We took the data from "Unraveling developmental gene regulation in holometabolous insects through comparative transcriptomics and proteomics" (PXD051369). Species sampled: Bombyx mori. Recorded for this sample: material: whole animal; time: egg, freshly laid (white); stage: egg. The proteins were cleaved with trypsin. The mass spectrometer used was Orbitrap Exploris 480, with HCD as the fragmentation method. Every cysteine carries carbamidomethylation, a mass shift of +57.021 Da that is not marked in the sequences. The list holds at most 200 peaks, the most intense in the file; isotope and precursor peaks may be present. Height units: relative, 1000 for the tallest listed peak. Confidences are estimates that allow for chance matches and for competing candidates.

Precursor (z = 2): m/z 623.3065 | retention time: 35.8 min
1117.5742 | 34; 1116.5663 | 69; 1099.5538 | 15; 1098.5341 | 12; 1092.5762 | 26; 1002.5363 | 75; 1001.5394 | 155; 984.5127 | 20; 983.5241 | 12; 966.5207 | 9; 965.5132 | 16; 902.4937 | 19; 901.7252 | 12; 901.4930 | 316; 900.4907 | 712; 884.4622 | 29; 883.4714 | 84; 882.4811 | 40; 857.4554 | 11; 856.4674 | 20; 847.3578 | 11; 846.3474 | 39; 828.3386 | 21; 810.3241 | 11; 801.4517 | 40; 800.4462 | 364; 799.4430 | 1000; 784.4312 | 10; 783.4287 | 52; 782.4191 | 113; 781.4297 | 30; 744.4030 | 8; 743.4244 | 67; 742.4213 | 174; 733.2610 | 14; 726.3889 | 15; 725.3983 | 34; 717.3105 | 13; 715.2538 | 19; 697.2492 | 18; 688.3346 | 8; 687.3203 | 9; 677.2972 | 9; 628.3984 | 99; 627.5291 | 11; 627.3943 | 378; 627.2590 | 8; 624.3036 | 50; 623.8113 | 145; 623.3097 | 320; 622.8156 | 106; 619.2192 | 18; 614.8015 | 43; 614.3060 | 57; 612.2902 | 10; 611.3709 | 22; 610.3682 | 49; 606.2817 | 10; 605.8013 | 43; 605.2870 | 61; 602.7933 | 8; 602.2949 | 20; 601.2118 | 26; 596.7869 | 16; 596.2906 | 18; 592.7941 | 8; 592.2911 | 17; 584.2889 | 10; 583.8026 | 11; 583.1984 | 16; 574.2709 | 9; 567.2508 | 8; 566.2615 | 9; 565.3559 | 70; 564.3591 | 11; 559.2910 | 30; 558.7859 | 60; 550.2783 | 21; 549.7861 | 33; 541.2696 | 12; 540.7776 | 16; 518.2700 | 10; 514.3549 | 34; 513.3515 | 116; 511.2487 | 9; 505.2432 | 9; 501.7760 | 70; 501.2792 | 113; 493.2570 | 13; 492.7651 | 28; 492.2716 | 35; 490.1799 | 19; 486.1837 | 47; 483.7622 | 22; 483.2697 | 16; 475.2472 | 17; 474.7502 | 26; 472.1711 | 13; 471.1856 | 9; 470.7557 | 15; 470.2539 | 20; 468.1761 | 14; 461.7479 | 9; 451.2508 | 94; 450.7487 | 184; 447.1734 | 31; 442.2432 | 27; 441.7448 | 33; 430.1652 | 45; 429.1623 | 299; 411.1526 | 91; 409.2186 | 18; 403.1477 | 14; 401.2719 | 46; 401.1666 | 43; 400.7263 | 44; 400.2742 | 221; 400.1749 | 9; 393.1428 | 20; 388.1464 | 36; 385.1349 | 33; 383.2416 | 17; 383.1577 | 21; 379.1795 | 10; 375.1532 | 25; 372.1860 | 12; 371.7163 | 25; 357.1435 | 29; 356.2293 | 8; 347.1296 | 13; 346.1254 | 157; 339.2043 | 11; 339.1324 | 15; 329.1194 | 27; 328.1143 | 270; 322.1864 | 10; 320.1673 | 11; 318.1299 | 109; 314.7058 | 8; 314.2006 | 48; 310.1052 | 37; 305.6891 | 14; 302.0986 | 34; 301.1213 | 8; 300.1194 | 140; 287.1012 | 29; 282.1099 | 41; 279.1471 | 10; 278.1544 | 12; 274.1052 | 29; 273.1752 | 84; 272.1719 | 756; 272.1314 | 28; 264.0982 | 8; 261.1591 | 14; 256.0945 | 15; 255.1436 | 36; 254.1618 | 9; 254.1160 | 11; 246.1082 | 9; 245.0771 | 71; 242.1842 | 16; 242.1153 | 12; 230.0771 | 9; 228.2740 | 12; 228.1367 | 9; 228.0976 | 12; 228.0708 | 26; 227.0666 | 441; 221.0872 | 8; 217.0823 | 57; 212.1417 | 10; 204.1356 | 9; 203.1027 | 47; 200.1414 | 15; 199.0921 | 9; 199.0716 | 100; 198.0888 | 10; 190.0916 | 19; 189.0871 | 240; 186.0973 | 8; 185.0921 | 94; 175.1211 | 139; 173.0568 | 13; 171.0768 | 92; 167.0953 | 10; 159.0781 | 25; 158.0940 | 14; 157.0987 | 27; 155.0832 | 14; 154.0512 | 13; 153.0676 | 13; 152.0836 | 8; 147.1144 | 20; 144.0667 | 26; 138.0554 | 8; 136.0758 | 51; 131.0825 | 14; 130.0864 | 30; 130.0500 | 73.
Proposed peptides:
1. [Acetyl]-SDTTGDNLKPR (0.99)
Calculated mass: 1244.5997 Da
Bond coverage: 10 of 10
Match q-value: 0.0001
Protein: UDP-galactose 4-epimerase (692916, Q2F5U7)
Order taken from the database: none
Peak labels:
y7	799.4430
y2	272.1719
y8	900.4907
b2-H2O	227.0666
y5	627.3943
y7 iso1	800.4462
prec++	623.3097
y8 iso1	901.4930
b4-H2O	429.1623
b3-H2O	328.1143
y8++	450.7487
y6	742.4213
b3	346.1254
y9	1001.5394
prec++ iso1	623.8113
y1	175.1211
y4	513.3515
y7-NH3	782.4191
a3	318.1299
y5 iso1	628.3984
TT-H2O internal	185.0921
y8++ iso1	451.2508
y2 iso1	273.1752
y8-NH3	883.4714
y9 iso1	1002.5363
b1	130.0500
b2	245.0771
y10	1116.5663
y6 iso1	743.4244
y10++	558.7859
a2	217.0823
prec-H2O++	614.3060
y7-NH3 iso1	783.4287
y5-NH3	610.3682
y5++	314.2006
TT internal	203.1027
b5-H2O	486.1837
b4-H2O iso1	430.1652
y7 iso2	801.4517
y8-H2O	882.4811
b8	846.3474
y2-NH3	255.1436
TGDN internal	388.1464
y9-H2O++	492.2716
y10 iso1	1117.5742
y6-NH3	725.3983
y4 iso1	514.3549
y8-H2O++	441.7448
y10-H2O++	549.7861
b4	447.1734
y10++ iso1	559.2910
y7-H2O	781.4297
GDN internal	287.1012
TGD internal	274.1052
y9-NH3++	492.7651
y8-H2O++ iso1	442.2432
b3-H2O iso1	329.1194
b6-H2O	601.2118
b2-H2O iso1	228.0708
DTTG internal	375.1532
y6++	371.7163
TG internal	159.0781
y5-NH3 iso1	611.3709
b8-H2O	828.3386
y10-NH3++	550.2783
y9-NH3	984.5127
b7-H2O	715.2538
y8 iso2	902.4937
b6	619.2192
y3-NH3	383.2416
LK internal	242.1842
TGD-H2O internal	256.0945
NL-CO internal	200.1414
TG-CO internal	131.0825
y5-NH3++	305.6891
y1-NH3	158.0940
b7	733.2610
b3 iso1	347.1296
GD internal	173.0568
y9-H2O	983.5241
b8 iso1	847.3578
y7-NH3 iso2	784.4312
y2-H2O	254.1618
DN internal	230.0771
NL internal	228.1367
NLK internal	356.2293
TT-H2O internal iso1	186.0973